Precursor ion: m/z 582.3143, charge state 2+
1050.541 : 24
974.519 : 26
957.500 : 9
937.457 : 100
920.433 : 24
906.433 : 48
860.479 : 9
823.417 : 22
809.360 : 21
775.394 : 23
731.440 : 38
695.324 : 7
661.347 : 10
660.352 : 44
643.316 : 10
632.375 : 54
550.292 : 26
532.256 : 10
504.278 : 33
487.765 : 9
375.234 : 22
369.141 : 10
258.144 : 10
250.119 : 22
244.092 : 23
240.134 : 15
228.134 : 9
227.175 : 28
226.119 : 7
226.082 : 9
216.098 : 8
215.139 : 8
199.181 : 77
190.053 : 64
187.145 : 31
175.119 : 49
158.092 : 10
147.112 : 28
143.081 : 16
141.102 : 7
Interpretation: IINYPREMK
Confidence: very strong, 99%
Other possibilities: none in contention
PTMs: none; Calculated monoisotopic mass: 1162.6169 Da; Share of listed intensity explained: 39%; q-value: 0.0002; Source protein: Matrix metallopeptidase 26 (MMP26, A0A3Q2I1S9); Residues: 108-116; Precursor neutral mass: 1162.614 Da
Ion assignments:
1050.541 : 24 "y8"
974.519 : 26 "?"
957.500 : 9 "?"
937.457 : 100 "y7"
920.433 : 24 "y7-NH3"
906.433 : 48 "?"
860.479 : 9 "?"
823.417 : 22 "y6"
809.360 : 21 "?"
775.394 : 23 "?"
731.440 : 38 "?"
695.324 : 7 "?"
661.347 : 10 "?"
660.352 : 44 "y5"
643.316 : 10 "y5-NH3"
632.375 : 54 "?"
550.292 : 26 "?"
532.256 : 10 "?"
504.278 : 33 "b4"
487.765 : 9 "?"
375.234 : 22 "?"
369.141 : 10 "?"
258.144 : 10 "?"
250.119 : 22 "?"
244.092 : 23 "?"
240.134 : 15 "?"
228.134 : 9 "?"
227.175 : 28 "b2"
226.119 : 7 "?"
226.082 : 9 "?"
216.098 : 8 "?"
215.139 : 8 "?"
199.181 : 77 "a2"
190.053 : 64 "?"
187.145 : 31 "?"
175.119 : 49 "?"
158.092 : 10 "?"
147.112 : 28 "y1"
143.081 : 16 "?"
141.102 : 7 "?"

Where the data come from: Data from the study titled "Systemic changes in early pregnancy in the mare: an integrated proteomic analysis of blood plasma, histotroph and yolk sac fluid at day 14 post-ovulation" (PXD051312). The origin of the sample is Equus caballus. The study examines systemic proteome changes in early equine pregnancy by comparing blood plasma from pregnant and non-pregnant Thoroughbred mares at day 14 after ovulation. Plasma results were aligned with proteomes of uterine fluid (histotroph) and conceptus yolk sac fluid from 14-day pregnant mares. Proteolysis: trypsin. Dissociation method: HCD.